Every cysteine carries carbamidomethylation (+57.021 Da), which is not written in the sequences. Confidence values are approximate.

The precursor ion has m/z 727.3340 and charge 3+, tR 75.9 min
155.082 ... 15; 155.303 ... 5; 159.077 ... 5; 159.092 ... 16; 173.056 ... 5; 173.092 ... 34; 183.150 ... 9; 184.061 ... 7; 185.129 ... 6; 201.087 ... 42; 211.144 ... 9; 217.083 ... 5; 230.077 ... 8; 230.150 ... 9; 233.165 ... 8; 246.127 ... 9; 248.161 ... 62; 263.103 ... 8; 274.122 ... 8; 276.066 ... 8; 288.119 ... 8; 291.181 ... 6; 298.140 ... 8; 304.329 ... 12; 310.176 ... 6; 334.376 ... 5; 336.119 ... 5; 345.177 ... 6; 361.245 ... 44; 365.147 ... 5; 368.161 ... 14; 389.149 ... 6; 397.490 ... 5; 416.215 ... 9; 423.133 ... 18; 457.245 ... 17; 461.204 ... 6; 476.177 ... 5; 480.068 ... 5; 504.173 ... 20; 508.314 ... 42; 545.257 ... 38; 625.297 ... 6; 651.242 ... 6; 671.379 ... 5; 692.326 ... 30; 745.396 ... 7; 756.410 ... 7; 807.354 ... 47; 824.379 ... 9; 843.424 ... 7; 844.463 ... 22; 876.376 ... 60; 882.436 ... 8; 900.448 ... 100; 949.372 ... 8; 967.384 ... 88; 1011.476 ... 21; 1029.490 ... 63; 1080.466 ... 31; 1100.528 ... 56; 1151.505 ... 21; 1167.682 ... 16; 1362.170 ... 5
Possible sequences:
#1 KSEAEFDCLAEGDGYFLTK [0.99]
Modifications: only the fixed ones | Theoretical neutral mass: 2178.9780 Da | Bond coverage: 14 of 18 | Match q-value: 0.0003 | Stretches of unproven order: K1-E3, D13-G14, T18-K19
Fragment ions: {"173.056": "int(GD)", "173.092": "b3^2", "185.129": "int(LA)", "201.087": "int(EA)", "217.083": "int(SE)", "230.077": "int(GDG)", "230.150": "y2-H2O", "246.127": "int(CL-CO)", "248.161": "y2", "263.103": "int(FD)", "274.122": "int(CL)", "276.066": "int(DC)", "288.119": "int(SEA)", "336.119": "int(DGY)", "345.177": "b3", "361.245": "y3", "368.161": "int(GYF)", "389.149": "int(DCL)", "416.215": "b4", "423.133": "int(FDC)", "508.314": "y4", "545.257": "b5", "671.379": "y5", "692.326": "b6", "807.354": "b7", "843.424": "y7", "882.436": "y8-H2O", "900.448": "y8", "949.372": "b8-H2O", "967.384": "b8", "1011.476": "y9-H2O", "1029.490": "y9", "1080.466": "b9", "1100.528": "y10", "1151.505": "b10"}

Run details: Protein cleavage by trypsin. What were the spectra measured on? Q Exactive.